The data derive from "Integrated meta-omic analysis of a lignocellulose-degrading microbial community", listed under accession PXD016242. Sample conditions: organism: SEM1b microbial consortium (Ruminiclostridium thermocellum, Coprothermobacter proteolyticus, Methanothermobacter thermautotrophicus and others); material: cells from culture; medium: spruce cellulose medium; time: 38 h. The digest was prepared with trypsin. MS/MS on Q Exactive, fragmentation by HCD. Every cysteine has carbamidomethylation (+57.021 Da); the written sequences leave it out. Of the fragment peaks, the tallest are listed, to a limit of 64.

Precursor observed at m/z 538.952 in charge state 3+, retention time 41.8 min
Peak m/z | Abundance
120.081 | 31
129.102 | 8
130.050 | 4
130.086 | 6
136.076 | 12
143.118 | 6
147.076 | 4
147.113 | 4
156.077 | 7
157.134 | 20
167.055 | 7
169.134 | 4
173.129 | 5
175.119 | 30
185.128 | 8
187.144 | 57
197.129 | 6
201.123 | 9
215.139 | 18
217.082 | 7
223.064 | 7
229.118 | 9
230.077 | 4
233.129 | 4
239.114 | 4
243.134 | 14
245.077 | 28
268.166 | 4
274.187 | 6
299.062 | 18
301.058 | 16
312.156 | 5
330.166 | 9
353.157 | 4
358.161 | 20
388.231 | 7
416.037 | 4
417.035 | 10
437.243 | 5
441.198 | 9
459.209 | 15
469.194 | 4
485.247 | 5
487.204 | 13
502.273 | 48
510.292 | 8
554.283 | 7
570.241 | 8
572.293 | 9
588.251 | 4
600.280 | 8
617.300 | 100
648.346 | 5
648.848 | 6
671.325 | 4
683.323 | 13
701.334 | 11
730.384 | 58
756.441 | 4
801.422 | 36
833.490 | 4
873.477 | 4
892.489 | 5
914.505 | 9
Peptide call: TIDELELAIDNNVR (very high, 99%)
Calculated monoisotopic mass: 1613.8261 Da | Explained intensity: 71% | Backbone bonds with an ion: 12 of 13 | Order taken from the database: T1-I2
Marked peaks: 157.134 internal LA-CO, 175.119 y1, 185.128 internal LA, 187.144 a2, 197.129 b2-H2O, 201.123 internal ID-CO, 215.139 b2, 217.082 internal DE-CO, 229.118 internal ID, 230.077 internal DN, 243.134 internal EL, 245.077 internal DE, 274.187 y2, 312.156 b3-H2O, 330.166 b3, 358.161 internal IDE, 388.231 y3, 441.198 b4-H2O, 459.209 b4, 485.247 y4-NH3, 487.204 internal DELE, 502.273 y4, 554.283 b5-H2O, 572.293 b5, 617.300 y5, 683.323 b6-H2O, 701.334 b6, 730.384 y6, 801.422 y7, 914.505 y8